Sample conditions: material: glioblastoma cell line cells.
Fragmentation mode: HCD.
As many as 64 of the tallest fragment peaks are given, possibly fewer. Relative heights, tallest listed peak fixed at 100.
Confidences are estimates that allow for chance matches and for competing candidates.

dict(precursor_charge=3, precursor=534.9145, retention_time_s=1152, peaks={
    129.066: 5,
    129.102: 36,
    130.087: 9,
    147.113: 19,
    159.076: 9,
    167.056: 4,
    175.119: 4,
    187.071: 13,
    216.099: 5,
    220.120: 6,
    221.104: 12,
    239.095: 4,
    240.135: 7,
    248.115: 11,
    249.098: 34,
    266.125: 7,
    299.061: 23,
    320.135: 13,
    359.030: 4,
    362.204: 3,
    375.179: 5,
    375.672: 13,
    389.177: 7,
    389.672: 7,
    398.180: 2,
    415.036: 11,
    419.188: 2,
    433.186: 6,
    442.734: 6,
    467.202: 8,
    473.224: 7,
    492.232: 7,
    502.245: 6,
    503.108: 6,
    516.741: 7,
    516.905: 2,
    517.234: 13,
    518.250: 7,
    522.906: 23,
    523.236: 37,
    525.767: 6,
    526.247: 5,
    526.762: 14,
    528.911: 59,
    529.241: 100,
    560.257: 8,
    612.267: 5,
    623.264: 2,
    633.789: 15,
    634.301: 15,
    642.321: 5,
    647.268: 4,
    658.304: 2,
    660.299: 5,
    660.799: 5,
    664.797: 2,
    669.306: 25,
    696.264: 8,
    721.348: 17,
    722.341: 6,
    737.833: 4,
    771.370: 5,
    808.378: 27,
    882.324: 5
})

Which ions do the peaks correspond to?
y1-H2O (129.102) | y1-NH3 (130.087) | y1 (147.113) | internal SQ (216.099) | b2-H2O (248.115) | b2-NH3 (249.098) | b2 (266.125) | b3-NH3 (320.135) | y3 (362.204) | b7-H2O^2 (389.177) | b7-NH3^2 (389.672) | b7^2 (398.180) | b8-NH3^2 (433.186) | b4-NH3 (467.202) | y9^2 (473.224) | y14^3 (492.232) | y10^2 (516.741) | prec-H2O^3 (528.911) | prec-NH3^3 (529.241) | y11^2 (560.257) | b12-H2O^2 (612.267) | y12^2 (633.789) | b6 (658.304) | y13-H2O^2 (660.299) | y13-NH3^2 (660.799) | y13^2 (669.306) | y7 (721.348) | y14^2 (737.833) | y8 (808.378)

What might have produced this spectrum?
QHAFSSHSSGSQSQK (99%)